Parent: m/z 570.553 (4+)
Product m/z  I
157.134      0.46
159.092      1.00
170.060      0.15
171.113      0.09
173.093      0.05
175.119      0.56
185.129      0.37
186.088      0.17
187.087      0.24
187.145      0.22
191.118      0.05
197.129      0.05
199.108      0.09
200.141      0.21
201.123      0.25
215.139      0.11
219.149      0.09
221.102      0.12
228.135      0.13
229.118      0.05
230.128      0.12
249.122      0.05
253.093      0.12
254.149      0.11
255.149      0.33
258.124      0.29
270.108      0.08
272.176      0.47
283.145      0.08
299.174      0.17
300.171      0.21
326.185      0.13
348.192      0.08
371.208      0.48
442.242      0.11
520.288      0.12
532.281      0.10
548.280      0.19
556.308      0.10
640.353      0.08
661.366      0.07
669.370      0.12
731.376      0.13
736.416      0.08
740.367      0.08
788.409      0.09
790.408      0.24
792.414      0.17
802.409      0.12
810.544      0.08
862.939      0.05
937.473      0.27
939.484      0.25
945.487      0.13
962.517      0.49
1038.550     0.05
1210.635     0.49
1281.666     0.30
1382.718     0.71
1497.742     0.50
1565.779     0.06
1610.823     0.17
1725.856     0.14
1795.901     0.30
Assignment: IAWLANLDTAFTPEKNYRR
Confidence: firm
Competing matches: none in contention
Mods: none | Chemical formula: C104H159N29O29 | Theoretical neutral mass: 2278.1859 Da | Matched intensity: 69% | Backbone bonds with an ion: 13 of 18 | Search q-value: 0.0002 | Precursor neutral mass: 2278.183 Da
Peaks accounted for:
ion	m/z
a2	157.13
imm. W	159.09
int(TP-CO)	171.11
int(TA)	173.09
y1	175.12
b2	185.13
int(AN)	186.09
int(TP)	199.11
int(NL-CO)	200.14
int(LD-CO)	201.12
int(NL)	228.14
int(LD)	229.12
int(AW-CO)	230.13
int(FT)	249.12
int(AW)	258.12
int(WL-CO)	272.18
int(LAN)	299.17
int(WL)	300.17
b3	371.21
int(AWLA)	442.24
y8++	532.28
b6	669.37
y5	736.42
y12-H2O++	740.37
int(PEKNYR)	788.41
y14++	862.94
y7-NH3	945.49
y7	962.52
y9	1210.64
y10	1281.67
y11	1382.72
y12	1497.74
y13	1610.82
y15	1795.90

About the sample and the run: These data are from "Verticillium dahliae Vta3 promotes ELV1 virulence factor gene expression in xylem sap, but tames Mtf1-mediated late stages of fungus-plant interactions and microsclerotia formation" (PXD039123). Organism of origin: Verticillium dahliae JR2. The study examines how the transcription factor Vta3 of the tomato wilt fungus Verticillium dahliae controls virulence genes and the regulator Mtf1. For proteomics, GFP-Trap pull-downs from the wild type, a free-GFP strain and a Vta3-GFP strain tested whether Mtf1 co-purifies with Vta3. Conditions of this sample: strain: JR2; material: mycelium; medium: potato dextrose medium; time: 5 days growth; extract: GFP-Trap pull-down eluate. The digesting enzyme was trypsin. Measured on Q Exactive HF. The software merged each recognised isotope cluster into one peak at charge 1.